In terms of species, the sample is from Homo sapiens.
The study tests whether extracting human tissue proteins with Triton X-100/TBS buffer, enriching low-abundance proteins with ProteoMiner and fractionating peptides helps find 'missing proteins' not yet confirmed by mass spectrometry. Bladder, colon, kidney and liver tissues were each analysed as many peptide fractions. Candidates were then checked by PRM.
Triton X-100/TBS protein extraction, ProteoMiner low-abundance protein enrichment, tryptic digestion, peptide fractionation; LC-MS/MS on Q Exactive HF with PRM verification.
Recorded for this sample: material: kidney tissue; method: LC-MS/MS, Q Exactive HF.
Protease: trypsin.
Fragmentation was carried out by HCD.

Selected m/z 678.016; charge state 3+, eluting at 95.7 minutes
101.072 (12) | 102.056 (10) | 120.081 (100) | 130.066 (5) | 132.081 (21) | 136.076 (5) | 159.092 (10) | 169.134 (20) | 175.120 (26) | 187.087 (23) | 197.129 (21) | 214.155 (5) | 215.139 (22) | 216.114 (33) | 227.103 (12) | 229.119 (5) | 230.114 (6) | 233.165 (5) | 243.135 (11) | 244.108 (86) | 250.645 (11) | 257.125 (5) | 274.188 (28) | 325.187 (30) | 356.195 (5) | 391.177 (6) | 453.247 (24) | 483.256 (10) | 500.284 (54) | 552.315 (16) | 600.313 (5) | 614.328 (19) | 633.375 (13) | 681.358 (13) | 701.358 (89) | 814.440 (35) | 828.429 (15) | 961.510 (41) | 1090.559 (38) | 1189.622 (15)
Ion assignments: {"175.120": "y1 +R", "274.188": "y2 +V", "500.284": "y4 +PE", "250.645": "y4++", "614.328": "y5 +N", "701.358": "y6 +S", "814.440": "y7 +I", "961.510": "y8 +F", "1090.559": "y9 +E", "1189.622": "y10 +V", "244.108": "b2 +GW", "391.177": "b3 +F", "483.256": "y4-NH3", "216.114": "a2", "169.134": "int. PV-CO", "197.129": "int. PV", "227.103": "int. PE", "229.119": "int. VE", "257.125": "int. QQ", "325.187": "int. PVQ", "356.195": "int. VQQ", "453.247": "int. PVQQ", "552.315": "int. PVQQV", "681.358": "int. PVQQVE", "101.072": "immonium Q", "102.056": "immonium E", "120.081": "immonium F", "159.092": "immonium W"}
Likeliest peptide: GWFPVQQVEFISNPEVR (0.99)
PTMs: none
Formula: C95H138N24O26
Theoretical neutral mass: 2031.0214 Da
Explained intensity: 85%
Source protein: Rho guanine nucleotide exchange factor 5 (ARHGEF5, Q12774)
Taxon: Homo sapiens
Observed mass: 2031.026 Da
Residues the ladder does not order: G1-W2, P4-Q7, P14-E15